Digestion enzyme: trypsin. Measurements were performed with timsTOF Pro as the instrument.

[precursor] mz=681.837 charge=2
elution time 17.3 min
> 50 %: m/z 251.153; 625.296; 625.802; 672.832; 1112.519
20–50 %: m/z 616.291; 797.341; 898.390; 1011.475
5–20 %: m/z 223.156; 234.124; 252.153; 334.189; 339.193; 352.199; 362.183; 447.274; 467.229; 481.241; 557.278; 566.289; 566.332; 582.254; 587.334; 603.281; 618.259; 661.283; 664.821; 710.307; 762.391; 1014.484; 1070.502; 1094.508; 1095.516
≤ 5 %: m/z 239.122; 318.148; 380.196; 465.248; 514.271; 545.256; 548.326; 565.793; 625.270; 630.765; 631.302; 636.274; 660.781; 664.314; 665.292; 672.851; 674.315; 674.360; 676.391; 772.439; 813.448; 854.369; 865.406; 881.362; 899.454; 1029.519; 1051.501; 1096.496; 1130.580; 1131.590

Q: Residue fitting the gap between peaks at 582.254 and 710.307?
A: Difference 128.053, in line with glutamine (Q) (residue mass 128.059).

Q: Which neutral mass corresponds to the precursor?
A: 1361.659 Da, from (m/z − 1.00728) × 2.

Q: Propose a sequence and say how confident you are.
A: IHTLTSQDEYR
Confidence in the match: 0.99

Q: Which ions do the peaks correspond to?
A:
- y3 +EYR, 467.23
- y4 +D, 582.25
- y5 +Q, 710.31
- y6 +S, 797.34
- y7 +T, 898.39
- y8 +L, 1011.48
- y9 +T, 1112.52
- y10^2+ +H, 625.30
- b2 +IH, 251.15
- b3 +T, 352.20
- b5 +LT, 566.33
- y7-NH3, 881.36
- y9-H2O, 1094.51
- y9-NH3, 1095.52
- y10-H2O^2+, 616.29
- b3-H2O, 334.19
- b4-H2O, 447.27
- b5-H2O, 548.33
- a2, 223.16
- parent-H2O^2+, 672.83
- y10^2+ iso1, 625.80

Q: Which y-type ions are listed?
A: y3, y4, y5, y6, y7, y8, y9 and y10.

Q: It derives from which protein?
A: Fibrinogen C-terminal domain-containing protein (EDS130_LOCUS27668, A0A814ZN71, Adineta ricciae), residues 227 to 237 (not unique: other genes encoding it, 1).

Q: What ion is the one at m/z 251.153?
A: The identity of the m/z 251.153 peak is b2: the first 2 residues (IH), charge 1+.